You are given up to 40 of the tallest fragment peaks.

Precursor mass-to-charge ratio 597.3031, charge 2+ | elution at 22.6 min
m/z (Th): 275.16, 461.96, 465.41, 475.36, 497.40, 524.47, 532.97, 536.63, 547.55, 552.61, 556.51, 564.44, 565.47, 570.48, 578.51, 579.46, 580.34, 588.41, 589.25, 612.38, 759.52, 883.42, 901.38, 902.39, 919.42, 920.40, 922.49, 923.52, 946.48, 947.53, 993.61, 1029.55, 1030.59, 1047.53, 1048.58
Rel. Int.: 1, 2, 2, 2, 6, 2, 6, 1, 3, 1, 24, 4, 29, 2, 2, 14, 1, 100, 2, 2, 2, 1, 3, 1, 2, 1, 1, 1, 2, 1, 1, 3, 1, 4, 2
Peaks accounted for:
* 475.36 = y4
* 497.40 = y8(2+)
* 532.97 = y9(2+)
* 588.41 = parent-H2O(2+)
* 612.38 = y5
* 759.52 = y6
* 901.38 = b8-H2O
* 902.39 = b8-H2O iso1
* 919.42 = b8
* 920.40 = b8 iso1
* 1029.55 = b9-H2O
Best hit: EAAYM(+15.99)HSIKK [very high, 99%]
Theoretical neutral mass: 1192.5910 Da; Intensity explained: 55%; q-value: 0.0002; Protein: NAD-specific glutamate dehydrogenase (gluD, P27346); Location: 401-410; Taxon: Clostridioides difficile; Precursor neutral mass: 1192.592 Da; Residues the ladder does not order: A3-Y4, S7-I8

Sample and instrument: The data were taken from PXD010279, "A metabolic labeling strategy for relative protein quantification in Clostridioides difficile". Organism: Clostridioides difficile 630. Experimental condition: strain: 630Δerm; material: cells; extract: cytosolic protein fraction; medium: brain heart infusion (BHI) complex medium; time: late exponential phase; internal standard: 15N-labelled cells grown on 15N-CDCM. Proteins were proteolysed with trypsin. MS2 spectra: CID, acquired on LTQ Orbitrap Velos. Low-resolution MS/MS; allow 0.5 m/z on fragment masses.